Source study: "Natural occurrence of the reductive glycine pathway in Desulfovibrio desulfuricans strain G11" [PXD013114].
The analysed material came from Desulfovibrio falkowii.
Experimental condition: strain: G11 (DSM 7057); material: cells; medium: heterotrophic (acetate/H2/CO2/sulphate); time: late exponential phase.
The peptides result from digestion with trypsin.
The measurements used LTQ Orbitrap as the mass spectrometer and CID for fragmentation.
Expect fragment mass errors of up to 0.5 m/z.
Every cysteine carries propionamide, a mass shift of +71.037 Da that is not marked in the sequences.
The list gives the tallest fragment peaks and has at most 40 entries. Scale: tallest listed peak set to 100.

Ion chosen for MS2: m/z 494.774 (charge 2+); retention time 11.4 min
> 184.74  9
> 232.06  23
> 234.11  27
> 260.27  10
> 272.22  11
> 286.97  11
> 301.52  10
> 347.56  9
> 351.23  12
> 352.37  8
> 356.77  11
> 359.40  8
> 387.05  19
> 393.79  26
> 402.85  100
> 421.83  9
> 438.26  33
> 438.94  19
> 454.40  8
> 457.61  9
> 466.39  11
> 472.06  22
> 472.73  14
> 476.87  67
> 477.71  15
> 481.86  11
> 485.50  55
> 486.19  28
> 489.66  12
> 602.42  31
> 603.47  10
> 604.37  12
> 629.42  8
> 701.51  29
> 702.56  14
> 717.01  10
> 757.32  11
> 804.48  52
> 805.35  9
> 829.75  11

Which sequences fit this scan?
{"LASDIKEGR": "firm"}

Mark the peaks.
y7++	402.85
prec-H2O++	485.50
y7	804.48
y8++	438.26
y5	602.42
y2	232.06
b4	387.05
b3	272.22
b7	757.32
y5 isotope	603.47
y7 isotope	805.35

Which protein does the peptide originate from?
Rubrerythrin family protein (Defa_19030, A0ABQ0E9H8), residues 138 to 146.

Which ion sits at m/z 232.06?
What appears at m/z 232.06 is y2, namely the last 2 residues (GR), charge 1+.